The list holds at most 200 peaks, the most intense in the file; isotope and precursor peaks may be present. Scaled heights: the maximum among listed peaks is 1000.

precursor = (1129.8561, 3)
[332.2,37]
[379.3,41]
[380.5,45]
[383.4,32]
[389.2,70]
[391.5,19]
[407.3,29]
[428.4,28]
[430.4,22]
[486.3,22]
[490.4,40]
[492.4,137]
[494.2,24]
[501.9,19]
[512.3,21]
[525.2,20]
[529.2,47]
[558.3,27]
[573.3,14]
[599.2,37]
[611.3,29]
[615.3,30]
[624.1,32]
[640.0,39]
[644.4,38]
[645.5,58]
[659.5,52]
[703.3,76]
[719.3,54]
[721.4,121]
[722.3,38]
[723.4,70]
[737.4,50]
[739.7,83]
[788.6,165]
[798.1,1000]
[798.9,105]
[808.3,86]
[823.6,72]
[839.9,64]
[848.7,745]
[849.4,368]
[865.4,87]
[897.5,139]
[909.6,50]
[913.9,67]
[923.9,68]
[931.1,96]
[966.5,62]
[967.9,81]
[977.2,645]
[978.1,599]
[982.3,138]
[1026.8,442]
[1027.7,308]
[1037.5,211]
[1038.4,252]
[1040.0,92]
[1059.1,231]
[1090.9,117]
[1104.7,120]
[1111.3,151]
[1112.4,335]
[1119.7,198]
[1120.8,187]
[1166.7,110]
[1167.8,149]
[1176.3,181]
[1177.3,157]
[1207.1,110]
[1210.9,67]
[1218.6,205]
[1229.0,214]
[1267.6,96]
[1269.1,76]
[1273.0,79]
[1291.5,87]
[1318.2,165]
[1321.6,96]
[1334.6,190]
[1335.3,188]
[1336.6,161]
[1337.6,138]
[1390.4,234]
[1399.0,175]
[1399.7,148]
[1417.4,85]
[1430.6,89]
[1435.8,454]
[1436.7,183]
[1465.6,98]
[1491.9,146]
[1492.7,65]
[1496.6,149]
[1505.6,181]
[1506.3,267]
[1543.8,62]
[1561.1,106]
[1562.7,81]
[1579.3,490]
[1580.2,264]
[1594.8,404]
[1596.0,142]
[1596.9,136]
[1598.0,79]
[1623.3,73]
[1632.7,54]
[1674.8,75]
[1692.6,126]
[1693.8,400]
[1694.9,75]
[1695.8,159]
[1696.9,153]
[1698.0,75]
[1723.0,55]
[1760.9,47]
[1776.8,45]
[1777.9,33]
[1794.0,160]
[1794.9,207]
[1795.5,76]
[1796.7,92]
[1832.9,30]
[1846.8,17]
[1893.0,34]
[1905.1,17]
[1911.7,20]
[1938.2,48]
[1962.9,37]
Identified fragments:
379.3  y3 +FGR
492.4  y4 +L
1166.7  y10
1267.6  y11 +T
1594.8  y14 +PET
798.1  y14^2
1695.8  y15 +T
848.7  y15^2
977.2  y18^2 +GSL
1026.8  y19^2 +V
1119.7  y20^2 +W
1334.6  y24^2
1543.8  y28^2
389.2  b4
721.4  b7 +GFQ
808.3  b8 +S
1336.6  b12
1435.8  b13 +V
1692.6  b16 +GSL
1794.0  b17 +T
897.5  b17^2
1505.6  b28^2
428.4  b5-H2O
703.3  b7-H2O
1674.8  b16-H2O
1037.5  b10 or y9
1176.3  b22^2 or y21^2
1337.6  b12+i
1436.7  b13+i
1596.0  y14+i
1696.9  y15+i
1794.9  b17+i
Best candidate: ADDSGFQSNN(deam)LWVGSLTPETTESDLTELFGR
ID confidence: low, 50%
Alternative assignments: ADDSGFQSN(deam)NLWVGSLTPETTESDLTELFGR [low, 45%]

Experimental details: Source organism: Arabidopsis thaliana. Protease: trypsin. Mass spectrometer: LTQ Orbitrap Velos. Fragment masses are of low resolution, good to about 0.5 m/z.